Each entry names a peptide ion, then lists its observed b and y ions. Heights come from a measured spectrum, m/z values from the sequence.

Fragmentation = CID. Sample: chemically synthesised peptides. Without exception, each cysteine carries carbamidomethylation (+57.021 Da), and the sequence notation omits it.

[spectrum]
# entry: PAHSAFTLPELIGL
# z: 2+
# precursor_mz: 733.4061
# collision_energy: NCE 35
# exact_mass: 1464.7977
# m/z,rel. int.,label
302.207,5,y3
356.674,1,b7^2
415.292,3,y4
461.743,1,b9^2
464.225,2,b5
526.264,18,b10^2
544.334,2,y5
582.806,100,b11^2
611.294,30,b6
639.348,36,b12^2
641.387,71,y6
649.361,3,y12^2
667.859,61,b13^2
684.880,3,y13^2
712.341,13,b7
754.471,9,y7
825.425,73,b8
855.519,6,y8
922.478,3,b9
1002.587,3,y9
1051.521,10,b10
1073.624,1,y10
1164.605,27,b11
1277.689,2,b12
1334.710,2,b13

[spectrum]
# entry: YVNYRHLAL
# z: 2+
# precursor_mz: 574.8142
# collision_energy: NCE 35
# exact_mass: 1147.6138
# m/z,rel. int.,label
203.139,2,y2
263.139,5,b2
377.182,3,b3
417.206,14,b6^2
443.748,20,y7^2
453.282,5,y4
473.748,53,b7^2
493.283,6,y8^2
509.267,100,b8^2
609.383,6,y5
696.346,6,b5
772.446,7,y6
833.405,17,b6
886.489,26,y7
946.489,6,b7

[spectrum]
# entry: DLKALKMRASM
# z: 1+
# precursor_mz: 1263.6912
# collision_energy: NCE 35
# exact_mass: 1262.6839
# m/z,rel. int.,label
428.250,1,b4
541.334,2,b5
595.269,2,y5
669.429,1,b6
723.364,2,y6
800.470,2,b7
836.448,2,y7
907.485,3,y8
956.571,10,b8
1027.608,3,b9
1035.580,3,y9
1114.640,5,b10
1148.664,100,y10

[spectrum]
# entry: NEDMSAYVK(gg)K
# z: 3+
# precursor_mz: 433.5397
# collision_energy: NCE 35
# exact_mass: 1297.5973
# m/z,rel. int.,label
147.113,10,y1
195.129,2,y2^2
244.093,32,b2
326.195,54,y4^2
359.120,31,b3
361.713,21,y5^2
389.251,73,y2
405.229,63,y6^2
470.750,35,y7^2
488.319,94,y3
490.160,9,b4
528.263,92,y8^2
576.753,10,b9^2
577.192,17,b5
592.784,100,y9^2
648.229,28,b6
651.382,34,y4
722.420,6,y5
809.452,7,y6
811.293,11,b7
910.361,2,b8

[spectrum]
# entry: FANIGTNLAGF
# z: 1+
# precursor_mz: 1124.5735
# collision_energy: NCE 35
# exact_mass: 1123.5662
# m/z,rel. int.,label
407.229,2,y4
446.240,3,b4
604.309,7,b6
679.341,4,y7
718.352,6,b7
792.425,11,y8
831.436,22,b8
902.473,32,b9
906.468,14,y9
959.495,100,b10
977.505,8,y10

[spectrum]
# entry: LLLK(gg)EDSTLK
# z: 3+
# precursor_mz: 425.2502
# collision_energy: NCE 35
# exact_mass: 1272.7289
# m/z,rel. int.,label
227.175,20,b2
291.702,6,b4^2
340.259,4,b3
346.677,1,y6^2
356.224,5,b5^2
361.245,3,y3
413.737,7,b6^2
448.277,6,y4
467.746,13,y7^2
507.777,1,b8^2
524.288,100,y8^2
563.304,7,y5
564.319,2,b9^2
580.830,25,y9^2
582.397,1,b4
692.346,6,y6